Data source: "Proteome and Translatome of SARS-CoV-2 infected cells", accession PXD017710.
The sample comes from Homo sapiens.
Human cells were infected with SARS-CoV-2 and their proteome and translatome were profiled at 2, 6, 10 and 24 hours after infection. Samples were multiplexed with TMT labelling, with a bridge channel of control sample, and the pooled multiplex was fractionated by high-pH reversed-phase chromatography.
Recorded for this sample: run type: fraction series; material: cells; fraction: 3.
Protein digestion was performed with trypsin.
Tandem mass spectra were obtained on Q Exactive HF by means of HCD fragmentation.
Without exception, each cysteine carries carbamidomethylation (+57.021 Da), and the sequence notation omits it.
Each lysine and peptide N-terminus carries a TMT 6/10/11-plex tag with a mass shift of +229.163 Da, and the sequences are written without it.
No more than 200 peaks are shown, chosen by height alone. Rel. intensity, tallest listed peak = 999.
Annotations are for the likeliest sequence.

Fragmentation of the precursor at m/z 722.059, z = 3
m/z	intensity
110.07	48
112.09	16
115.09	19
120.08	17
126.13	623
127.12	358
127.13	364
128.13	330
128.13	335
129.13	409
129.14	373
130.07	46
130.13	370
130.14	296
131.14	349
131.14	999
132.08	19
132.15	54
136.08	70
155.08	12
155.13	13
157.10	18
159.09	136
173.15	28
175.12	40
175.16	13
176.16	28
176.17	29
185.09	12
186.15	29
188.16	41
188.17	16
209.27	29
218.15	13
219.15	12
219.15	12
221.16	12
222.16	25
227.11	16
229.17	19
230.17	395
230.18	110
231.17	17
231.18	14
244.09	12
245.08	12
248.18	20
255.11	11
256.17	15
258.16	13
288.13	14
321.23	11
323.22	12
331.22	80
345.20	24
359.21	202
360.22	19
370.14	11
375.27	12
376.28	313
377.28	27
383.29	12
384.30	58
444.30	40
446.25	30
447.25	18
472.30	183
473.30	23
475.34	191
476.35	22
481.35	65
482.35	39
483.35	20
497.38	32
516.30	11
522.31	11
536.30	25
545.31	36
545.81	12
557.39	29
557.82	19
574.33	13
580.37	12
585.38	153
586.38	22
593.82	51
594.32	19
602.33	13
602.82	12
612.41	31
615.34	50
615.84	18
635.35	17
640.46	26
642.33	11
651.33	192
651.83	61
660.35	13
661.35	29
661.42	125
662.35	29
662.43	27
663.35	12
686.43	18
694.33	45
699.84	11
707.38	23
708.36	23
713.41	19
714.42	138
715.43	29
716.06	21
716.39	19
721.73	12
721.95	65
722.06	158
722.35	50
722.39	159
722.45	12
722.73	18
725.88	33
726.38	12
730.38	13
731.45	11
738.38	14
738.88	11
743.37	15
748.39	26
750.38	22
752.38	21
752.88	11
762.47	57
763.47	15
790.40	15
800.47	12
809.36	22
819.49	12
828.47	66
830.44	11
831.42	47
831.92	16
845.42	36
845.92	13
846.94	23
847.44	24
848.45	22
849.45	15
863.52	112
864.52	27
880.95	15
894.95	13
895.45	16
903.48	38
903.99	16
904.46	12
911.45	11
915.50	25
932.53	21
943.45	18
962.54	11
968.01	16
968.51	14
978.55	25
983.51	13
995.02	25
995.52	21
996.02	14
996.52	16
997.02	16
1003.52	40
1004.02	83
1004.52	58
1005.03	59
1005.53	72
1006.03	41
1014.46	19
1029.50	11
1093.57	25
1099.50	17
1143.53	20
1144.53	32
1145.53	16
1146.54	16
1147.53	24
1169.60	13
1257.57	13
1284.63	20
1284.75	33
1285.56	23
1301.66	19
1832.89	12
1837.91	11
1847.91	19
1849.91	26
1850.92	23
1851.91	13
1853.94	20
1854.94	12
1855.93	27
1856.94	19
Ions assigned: y1 +K (376.28); y2 +V (475.34); y3 +W (661.42); y3^2+ (331.22); y4 +T (762.47); y5 +T (863.52); y6 +D (978.55); y7 +D (1093.57); y10^2+ +NSR (725.88); y11^2+ +E (790.40); y12^2+ +I (846.94); y13^2+ +L (903.48); b1 +E (359.21); b2 +L (472.30); b3 +I (585.38); b4 +E (714.42); b5 +N (828.47); b6 +S (915.50); b7^2+ +R (536.30); b8^2+ +D (593.82); b9 +D (1301.66); b9^2+ (651.33); b11^2+ +TT (752.38); b12^2+ +W (845.42); b13^2+ +V (894.95); y9-NH3^2+ (660.35); b8-NH3 (1169.60); b9-NH3 (1284.63); b9-H2O^2+ (642.33); b11-H2O^2+ (743.37); a2 (444.30); a3 (557.39); a4 (686.43); a5 (800.47); p-H2O^3+ (716.06); p^3+ (722.06); internal EN (244.09); internal TW (288.13); imm. R-NH3 (112.09); imm. W (159.09); cleaved tag (230.17); reporter (126.13); reporter (127.12); reporter (127.13); reporter (128.13); reporter (128.13); reporter (129.13); reporter (129.14); reporter (130.13); reporter (130.14); reporter (131.14); reporter (131.14); reporter 13C (132.15); cleaved tag 13C (231.17); b1 13C (360.22); y1 13C (377.28); b2 13C (473.30); y2 13C (476.35); b3 13C (586.38); b8^2+ 13C (594.32); b9^2+ 13C (651.83); y3 13C (662.43); b4 13C (715.43); p-H2O^3+ 13C (716.39); p^3+ 13C (722.39); p^3+ 13C2 (722.73); y10^2+ 13C (726.38); b11^2+ 13C (752.88); y4 13C (763.47); b12^2+ 13C (845.92); y12^2+ 13C (847.44); y5 13C (864.52); b13^2+ 13C (895.45); y13^2+ 13C (903.99)
Possible peptides:
1. ELIENSRDDTTWVK (confident, 99%)
Chemical formula: C89[13C]8H156N22[15N]2O31
Calculated monoisotopic mass: 2163.1577 Da
Share of listed intensity explained: 74%
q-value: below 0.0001
From protein: Microtubule-actin cross-linking factor 1, isoforms 6/7 (MACF1, O94854)
Location: 2854-2867
Species: Homo sapiens
Order taken from the database: none